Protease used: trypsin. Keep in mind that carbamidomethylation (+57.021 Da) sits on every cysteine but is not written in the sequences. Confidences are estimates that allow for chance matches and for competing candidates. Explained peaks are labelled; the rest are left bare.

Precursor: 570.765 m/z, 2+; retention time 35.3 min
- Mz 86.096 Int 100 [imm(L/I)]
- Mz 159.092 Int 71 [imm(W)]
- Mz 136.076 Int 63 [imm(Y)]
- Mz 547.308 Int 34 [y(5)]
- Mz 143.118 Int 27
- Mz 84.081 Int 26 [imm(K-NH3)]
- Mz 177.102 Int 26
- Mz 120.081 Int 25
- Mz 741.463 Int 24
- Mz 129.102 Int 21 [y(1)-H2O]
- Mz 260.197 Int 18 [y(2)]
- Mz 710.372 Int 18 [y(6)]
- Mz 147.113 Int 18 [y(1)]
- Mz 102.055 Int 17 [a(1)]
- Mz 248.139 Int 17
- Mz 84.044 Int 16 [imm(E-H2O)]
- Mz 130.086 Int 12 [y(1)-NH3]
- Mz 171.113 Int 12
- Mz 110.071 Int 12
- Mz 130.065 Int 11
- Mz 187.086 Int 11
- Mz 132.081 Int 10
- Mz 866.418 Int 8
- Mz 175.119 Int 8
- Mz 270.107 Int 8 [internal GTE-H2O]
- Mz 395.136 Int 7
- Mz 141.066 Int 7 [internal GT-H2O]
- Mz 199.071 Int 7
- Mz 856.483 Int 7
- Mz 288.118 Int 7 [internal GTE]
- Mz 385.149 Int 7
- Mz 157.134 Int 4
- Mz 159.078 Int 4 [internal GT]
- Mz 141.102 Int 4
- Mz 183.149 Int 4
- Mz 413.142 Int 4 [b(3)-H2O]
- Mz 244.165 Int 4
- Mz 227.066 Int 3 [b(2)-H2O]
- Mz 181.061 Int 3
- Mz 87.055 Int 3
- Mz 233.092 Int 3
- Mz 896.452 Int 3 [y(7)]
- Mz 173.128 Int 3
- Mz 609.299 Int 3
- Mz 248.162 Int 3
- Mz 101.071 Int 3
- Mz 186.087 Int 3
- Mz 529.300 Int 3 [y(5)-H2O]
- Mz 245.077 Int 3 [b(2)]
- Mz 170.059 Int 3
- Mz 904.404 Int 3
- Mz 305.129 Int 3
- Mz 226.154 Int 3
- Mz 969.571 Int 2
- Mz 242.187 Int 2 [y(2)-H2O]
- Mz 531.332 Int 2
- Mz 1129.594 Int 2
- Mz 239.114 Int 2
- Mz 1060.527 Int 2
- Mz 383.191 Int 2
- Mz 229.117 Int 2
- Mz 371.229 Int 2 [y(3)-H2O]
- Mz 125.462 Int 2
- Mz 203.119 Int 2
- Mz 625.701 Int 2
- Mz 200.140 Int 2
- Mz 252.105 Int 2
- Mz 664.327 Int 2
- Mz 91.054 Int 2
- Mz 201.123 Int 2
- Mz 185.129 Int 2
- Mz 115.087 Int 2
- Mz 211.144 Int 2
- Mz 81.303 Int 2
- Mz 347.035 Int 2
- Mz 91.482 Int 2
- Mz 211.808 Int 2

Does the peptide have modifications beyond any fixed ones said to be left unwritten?
Modifications to report: none.

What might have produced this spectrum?
1. EDWYGTELK (99%)

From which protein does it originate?
D-3-phosphoglycerate dehydrogenase (C2R92_00755, A0A1V3B6D7, Helicobacter pylori), residues 133 to 141 (shared; other genes: 28).

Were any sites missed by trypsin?
There are none.

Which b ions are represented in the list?
b2.

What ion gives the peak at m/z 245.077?
m/z 245.077, ion b(2), the first 2 residues (ED), charge 1+.